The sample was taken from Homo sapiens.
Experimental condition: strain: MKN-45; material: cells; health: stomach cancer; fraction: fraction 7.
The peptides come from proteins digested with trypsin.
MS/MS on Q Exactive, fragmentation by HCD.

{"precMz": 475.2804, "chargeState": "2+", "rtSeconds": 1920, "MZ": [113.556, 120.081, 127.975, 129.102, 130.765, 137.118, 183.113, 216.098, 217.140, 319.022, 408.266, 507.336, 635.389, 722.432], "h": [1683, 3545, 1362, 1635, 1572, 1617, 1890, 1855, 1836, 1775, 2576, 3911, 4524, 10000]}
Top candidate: AGVSQVLNR[Label:13C(6)] (0.99)
PTMs: a heavy SILAC label on R9; Precursor mass error: +1.5 ppm; Share of listed intensity explained: 57%; Bonds covered: 4 of 8; Protein match: DNA-directed RNA polymerase II subunit RPB2 (POLR2B, P30876); Location: 464-472; Organism: Homo sapiens
Fragment assignments: 216.098 (int. SQ), 408.266 (y3), 507.336 (y4), 635.389 (y5), 722.432 (y6)